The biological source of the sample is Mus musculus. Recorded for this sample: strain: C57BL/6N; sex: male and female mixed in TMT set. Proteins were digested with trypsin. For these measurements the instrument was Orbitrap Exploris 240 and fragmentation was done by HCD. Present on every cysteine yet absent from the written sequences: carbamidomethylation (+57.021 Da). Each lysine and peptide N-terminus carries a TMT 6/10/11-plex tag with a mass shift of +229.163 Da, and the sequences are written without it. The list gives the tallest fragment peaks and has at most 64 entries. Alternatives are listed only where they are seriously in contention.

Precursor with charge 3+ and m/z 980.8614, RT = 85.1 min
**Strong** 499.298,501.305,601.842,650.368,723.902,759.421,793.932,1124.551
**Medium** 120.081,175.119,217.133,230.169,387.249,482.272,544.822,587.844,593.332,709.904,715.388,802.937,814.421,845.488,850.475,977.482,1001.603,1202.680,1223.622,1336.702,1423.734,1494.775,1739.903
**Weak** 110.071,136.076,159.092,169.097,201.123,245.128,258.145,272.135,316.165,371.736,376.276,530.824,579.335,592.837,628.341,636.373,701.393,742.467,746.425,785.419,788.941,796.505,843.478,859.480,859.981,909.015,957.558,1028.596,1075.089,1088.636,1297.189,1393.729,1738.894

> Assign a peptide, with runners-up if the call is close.
GKELDSNPFASLVFYWEPLNR
Assignment confidence: 99%

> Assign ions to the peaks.
immonium F 120.081
immonium Y 136.076
immonium W 159.092
y1 175.119
int SL 201.123
int PF-28 217.133
intact tag 230.169
int PF 245.128
y2-17 272.135
int PFA 316.165
b3^2 387.249
y4-17 482.272
y4 499.298
b5^2 501.305
b6^2 544.822
b7-18^2 592.837
b7-17^2 593.332
b7^2 601.842
y5 628.341
b8^2 650.368
b9-17^2 715.388
b9^2 723.902
b10^2 759.421
b11-18^2 793.932
b11^2 802.937
y6 814.421
b12-18^2 850.475
b12^2 859.480
b12^2 M+1 859.981
b13^2 909.015
y7 977.482
b5 1001.603
b6 1088.636
y8 1124.551
b7 1202.680
y9 1223.622
y10 1336.702
y11 1423.734
y12 1494.775
y14 1738.894
y14 M+1 1739.903

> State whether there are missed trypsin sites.
1; cleavage was missed after K2.

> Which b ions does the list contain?
b3, b5, b6, b7, b8, b9, b10, b11, b12 and b13.

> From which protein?
Pyridoxine-5'-phosphate oxidase (Pnpo, Q91XF0), residues 118 to 138.

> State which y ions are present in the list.
y1, y4, y5, y6, y7, y8, y9, y10, y11, y12 and y14.